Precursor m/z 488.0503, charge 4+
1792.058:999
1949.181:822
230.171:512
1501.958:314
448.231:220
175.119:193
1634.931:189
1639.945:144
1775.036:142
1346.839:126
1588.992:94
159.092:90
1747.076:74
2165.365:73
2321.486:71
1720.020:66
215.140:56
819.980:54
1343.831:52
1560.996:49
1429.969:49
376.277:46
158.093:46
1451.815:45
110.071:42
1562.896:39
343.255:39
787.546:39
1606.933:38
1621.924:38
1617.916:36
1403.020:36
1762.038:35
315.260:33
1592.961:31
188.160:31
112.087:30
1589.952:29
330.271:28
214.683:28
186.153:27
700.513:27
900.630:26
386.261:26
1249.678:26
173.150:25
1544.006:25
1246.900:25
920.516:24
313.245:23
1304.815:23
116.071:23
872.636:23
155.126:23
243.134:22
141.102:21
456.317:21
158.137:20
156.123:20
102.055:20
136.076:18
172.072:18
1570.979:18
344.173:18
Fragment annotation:
m/z 175.119: y1
m/z 448.231: y3
m/z 920.516: y5
m/z 1249.678: y8
m/z 1606.933: y9
m/z 343.255: b1
m/z 700.513: b2
m/z 787.546: b3
m/z 900.630: b4
m/z 1501.958: b7
m/z 1588.992: b8
m/z 158.093: y1-NH3
m/z 344.173: y2-NH3
m/z 1570.979: b8-H2O
m/z 315.260: a1
m/z 872.636: a4
m/z 1560.996: a8
m/z 1949.181: precursor
m/z 102.055: immonium E
m/z 112.087: immonium R-NH3
m/z 159.092: immonium W
m/z 230.171: whole tag
First choice: [TMT6plex]-IK[TMT6plex]SLEK[TMT6plex]DSWR
Estimated confidence: 99%
Could also be: none
Chemical formula: C80[13C]12H152N19[15N]3O23
Neutral mass: 1948.172 Da

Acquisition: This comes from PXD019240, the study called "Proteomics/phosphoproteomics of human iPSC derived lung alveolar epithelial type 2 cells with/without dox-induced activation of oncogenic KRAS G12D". Origin (species): Homo sapiens. The sample: strain: iPSC line with NKX2-1 GFP and SFTPC tdTomato reporters; material: iPSC-derived alveolar epithelial type 2 cells; genotype: doxycycline-inducible KRAS G12D in AAVS1; extract: whole proteome; tmt mix: doxycycline vs vehicle. Protein digestion was performed with trypsin. For these measurements the instrument was Q Exactive HF-X. Fragments with a clear isotope pattern were recalculated as singly charged ions.